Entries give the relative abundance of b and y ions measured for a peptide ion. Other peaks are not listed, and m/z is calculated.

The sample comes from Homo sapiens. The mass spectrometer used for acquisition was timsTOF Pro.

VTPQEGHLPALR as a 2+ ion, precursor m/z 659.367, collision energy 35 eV
{359.24, 312} [y3]
{426.23, 270} [b4]
{456.29, 999} [y4]
{555.28, 45} [b5]
{569.38, 293} [y5]
{706.44, 199} [y6]
{749.36, 203} [b7]
{763.46, 319} [y7]
{862.44, 101} [b8]
{892.50, 623} [y8]
{1020.56, 195} [y9]
{1030.53, 38} [b10]
{1117.61, 330} [y10]

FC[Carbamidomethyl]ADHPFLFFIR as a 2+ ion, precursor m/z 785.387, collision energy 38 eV
{288.20, 207} [y2]
{308.11, 200} [b2]
{379.14, 115} [b3]
{435.27, 214} [y3]
{494.17, 312} [b4]
{582.34, 411} [y4]
{631.23, 825} [b5]
{695.42, 227} [y5]
{728.28, 102} [b6]
{842.49, 207} [y6]
{875.35, 184} [b7]
{939.55, 999} [y7]
{988.43, 177} [b8]
{1076.60, 240} [y8]
{1135.50, 112} [b9]
{1191.63, 148} [y9]
{1262.67, 181} [y10]
{1282.57, 177} [b10]

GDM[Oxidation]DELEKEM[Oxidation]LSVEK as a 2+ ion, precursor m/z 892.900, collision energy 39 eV
{320.09, 999} [b3]
{375.22, 507} [y3]
{435.12, 722} [b4]
{462.26, 538} [y4]
{564.16, 968} [b5]
{575.34, 738} [y5]
{677.24, 830} [b6]
{722.38, 323} [y6]
{806.29, 154} [b7]
{979.51, 384} [y8]
{1108.56, 353} [y9]

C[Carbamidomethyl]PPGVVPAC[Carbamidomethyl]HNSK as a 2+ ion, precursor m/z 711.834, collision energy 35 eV
{234.14, 448} [y2]
{258.09, 458} [b2]
{355.14, 697} [b3]
{412.16, 708} [b4]
{485.25, 135} [y4]
{511.23, 114} [b5]
{610.30, 770} [b6]
{645.28, 562} [y5]
{716.31, 104} [y6]
{778.39, 780} [b8]
{813.37, 999} [y7]
{912.44, 427} [y8]
{1011.50, 104} [y9]
{1068.53, 468} [y10]
{1165.58, 603} [y11]

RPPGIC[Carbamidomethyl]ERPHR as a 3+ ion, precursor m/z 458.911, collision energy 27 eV
{312.18, 634} [y2]
{341.18, 877} [b6^2]
{408.24, 914} [b4]
{409.23, 743} [y3]
{483.75, 779} [b8^2]
{521.32, 987} [b5]
{532.28, 280} [b9^2]
{561.29, 853} [y9^2]
{565.33, 865} [y4]
{600.81, 682} [b10^2]
{609.81, 999} [y10^2]

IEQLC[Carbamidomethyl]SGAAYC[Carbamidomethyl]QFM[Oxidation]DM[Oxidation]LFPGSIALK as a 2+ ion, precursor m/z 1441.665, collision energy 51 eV
{331.23, 887} [y3]
{371.19, 341} [b3]
{444.32, 341} [y4]
{484.28, 223} [b4]
{531.35, 130} [y5]
{588.37, 620} [y6]
{644.31, 161} [b5]
{685.42, 999} [y7]
{731.34, 329} [b6]
{832.49, 527} [y8]
{859.40, 472} [b8]
{930.43, 74} [b9]
{945.58, 335} [y9]
{1092.61, 298} [y10]
{1093.50, 379} [b10]
{1207.64, 68} [y11]

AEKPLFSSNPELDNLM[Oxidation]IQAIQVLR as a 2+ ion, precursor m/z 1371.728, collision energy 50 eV
{387.27, 229} [y3]
{515.33, 593} [y4]
{628.41, 541} [y5]
{827.51, 999} [y7]
{860.45, 239} [b8]
{940.59, 343} [y8]

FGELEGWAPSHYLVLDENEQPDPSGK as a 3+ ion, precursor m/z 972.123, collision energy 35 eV
{334.14, 353} [b3]
{388.22, 159} [y4]
{429.20, 113} [y8^2]
{447.22, 369} [b4]
{486.23, 56} [y9^2]
{503.25, 230} [y5]
{576.27, 394} [b5]
{600.30, 881} [y6]
{606.28, 420} [b11^2]
{633.29, 123} [b6]
{664.80, 287} [y12^2]
{687.81, 292} [b12^2]
{714.34, 297} [y13^2]
{728.36, 297} [y7]
{744.35, 287} [b13^2]
{770.88, 343} [y14^2]
{793.89, 666} [b14^2]
{819.37, 307} [b7]
{850.43, 353} [b15^2]
{852.41, 389} [y15^2]
{857.40, 328} [y8]
{890.40, 456} [b8]
{907.94, 271} [b16^2]
{964.46, 133} [y17^2]
{971.44, 400} [y9]
{972.46, 999} [b17^2]
{1012.98, 164} [y18^2]
{1029.48, 282} [b18^2]
{1048.50, 671} [y19^2]
{1074.49, 353} [b10]
{1094.01, 225} [b19^2]
{1100.49, 528} [y10]
{1141.54, 230} [y20^2]
{1158.03, 425} [b20^2]
{1170.05, 410} [y21^2]
{1215.51, 241} [y11]
{1234.57, 507} [y22^2]
{1264.07, 200} [b22^2]
{1291.11, 338} [y23^2]
{1312.60, 174} [b23^2]
{1328.60, 256} [y12]
{1384.15, 246} [y25^2]
{1427.66, 149} [y13]
{1487.70, 51} [b13]

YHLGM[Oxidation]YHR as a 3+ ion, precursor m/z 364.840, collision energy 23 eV
{301.13, 838} [b2]
{312.18, 999} [y2]
{396.69, 806} [y6^2]
{414.21, 709} [b3]
{471.24, 612} [b4]
{475.24, 398} [y3]
{618.27, 269} [b5]
{622.28, 591} [y4]
{679.30, 677} [y5]
{792.38, 730} [y6]

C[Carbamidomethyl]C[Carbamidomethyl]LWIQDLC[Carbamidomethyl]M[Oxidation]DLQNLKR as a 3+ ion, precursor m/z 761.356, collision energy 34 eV
{265.67, 118} [y4^2]
{303.21, 220} [y2]
{321.07, 591} [b2]
{386.25, 403} [y6^2]
{416.30, 166} [y3]
{434.15, 817} [b3]
{443.76, 370} [y7^2]
{517.28, 306} [y8^2]
{530.34, 462} [y4]
{597.29, 220} [y9^2]
{620.23, 521} [b4]
{653.83, 548} [y10^2]
{658.40, 752} [y5]
{711.35, 424} [y11^2]
{733.32, 269} [b5]
{771.48, 118} [y6]
{775.38, 902} [y12^2]
{831.92, 999} [y13^2]
{861.37, 145} [b6]
{886.51, 269} [y7]
{924.96, 671} [y14^2]
{976.40, 188} [b7]
{981.50, 618} [y15^2]
{1033.55, 258} [y8]
{1061.52, 113} [y16^2]
{1089.49, 354} [b8]
{1193.58, 306} [y9]
{1306.66, 161} [y10]